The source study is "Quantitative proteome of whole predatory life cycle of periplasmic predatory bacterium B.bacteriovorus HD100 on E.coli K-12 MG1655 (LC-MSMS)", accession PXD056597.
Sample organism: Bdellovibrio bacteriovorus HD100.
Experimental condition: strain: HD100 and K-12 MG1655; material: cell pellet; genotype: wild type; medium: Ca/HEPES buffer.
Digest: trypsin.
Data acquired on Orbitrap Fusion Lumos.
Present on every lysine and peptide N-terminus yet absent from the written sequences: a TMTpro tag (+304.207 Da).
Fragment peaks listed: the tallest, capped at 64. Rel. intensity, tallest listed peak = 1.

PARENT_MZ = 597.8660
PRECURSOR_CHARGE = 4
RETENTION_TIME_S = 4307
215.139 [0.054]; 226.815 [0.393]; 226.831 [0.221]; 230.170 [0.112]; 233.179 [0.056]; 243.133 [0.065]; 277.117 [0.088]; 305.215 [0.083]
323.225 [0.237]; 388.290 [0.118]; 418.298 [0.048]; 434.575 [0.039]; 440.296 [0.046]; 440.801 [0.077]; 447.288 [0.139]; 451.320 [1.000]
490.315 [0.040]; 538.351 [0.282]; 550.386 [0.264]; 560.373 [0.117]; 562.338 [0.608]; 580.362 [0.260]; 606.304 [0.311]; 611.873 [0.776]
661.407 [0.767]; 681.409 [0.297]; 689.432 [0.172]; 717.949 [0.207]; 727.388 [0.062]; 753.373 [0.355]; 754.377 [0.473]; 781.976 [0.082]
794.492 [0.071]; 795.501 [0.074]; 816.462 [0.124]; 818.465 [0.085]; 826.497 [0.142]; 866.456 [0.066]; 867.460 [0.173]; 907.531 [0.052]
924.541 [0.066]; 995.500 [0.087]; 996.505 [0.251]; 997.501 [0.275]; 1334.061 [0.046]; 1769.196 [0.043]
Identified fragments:
m/z 277.12: int FE
m/z 305.22: intact tag
m/z 451.32: y1
m/z 490.32: b4++
m/z 550.39: y2
m/z 562.34: b6++
m/z 611.87: b7++
m/z 661.41: b8++
m/z 717.95: b9++
m/z 781.98: b10++
m/z 826.50: y4
Match: KNAGSGVVLQFEVK (firm)
Molecular formula: C90[13C]21H185N21[15N]6O29 | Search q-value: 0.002 | From protein: Putative regulatory protein (Bd2879, Q6MJA2) | Residues: 300-313 | Organism: Bdellovibrio bacteriovorus | Precursor neutral mass: 2387.435 Da